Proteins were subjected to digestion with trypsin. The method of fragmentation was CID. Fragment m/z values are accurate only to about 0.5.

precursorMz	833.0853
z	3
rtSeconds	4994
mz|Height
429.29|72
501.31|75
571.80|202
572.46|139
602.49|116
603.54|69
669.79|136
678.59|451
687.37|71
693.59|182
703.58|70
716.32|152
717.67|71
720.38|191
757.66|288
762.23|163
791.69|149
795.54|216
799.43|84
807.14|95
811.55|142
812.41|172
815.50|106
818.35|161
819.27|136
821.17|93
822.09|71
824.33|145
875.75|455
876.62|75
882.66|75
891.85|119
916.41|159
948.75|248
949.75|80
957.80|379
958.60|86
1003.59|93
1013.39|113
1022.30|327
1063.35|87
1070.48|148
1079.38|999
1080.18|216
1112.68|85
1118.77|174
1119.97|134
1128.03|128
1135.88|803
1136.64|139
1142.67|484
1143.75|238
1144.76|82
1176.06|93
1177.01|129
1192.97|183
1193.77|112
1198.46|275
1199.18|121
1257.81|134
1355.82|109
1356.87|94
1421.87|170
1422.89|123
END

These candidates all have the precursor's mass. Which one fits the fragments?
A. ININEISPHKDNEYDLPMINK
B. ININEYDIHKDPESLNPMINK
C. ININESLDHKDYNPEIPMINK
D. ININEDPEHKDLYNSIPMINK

Chosen: B (ININEYDIHKDPESLNPMINK). Totals of matched b and y ions: 10 for A, 23 for B, 11 for C and 12 for D.

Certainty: 0.99
Ion assignments: 571.80 [y10 2+], 602.49 [y5], 678.59 [b11 2+], 693.59 [y12 2+], 716.32 [y6], 717.67 [b12-H2O 2+], 757.66 [y19 3+], 762.23 [y13 2+], 791.69 [b13 2+], 795.54 [y20 3+], 812.41 [y7-NH3], 818.35 [y14 2+], 875.75 [y15 2+], 882.66 [b15-H2O 2+], 891.85 [b15 2+], 916.41 [y8], 948.75 [b16 2+ or y16-H2O 2+], 957.80 [y16 2+], 1022.30 [y17 2+], 1079.38 [y18 2+], 1112.68 [b9], 1135.88 [y19 2+], 1142.67 [y10], 1143.75 [y10 isotope], 1176.06 [b20 2+], 1192.97 [y20 2+], 1355.82 [b11], 1356.87 [b11 isotope]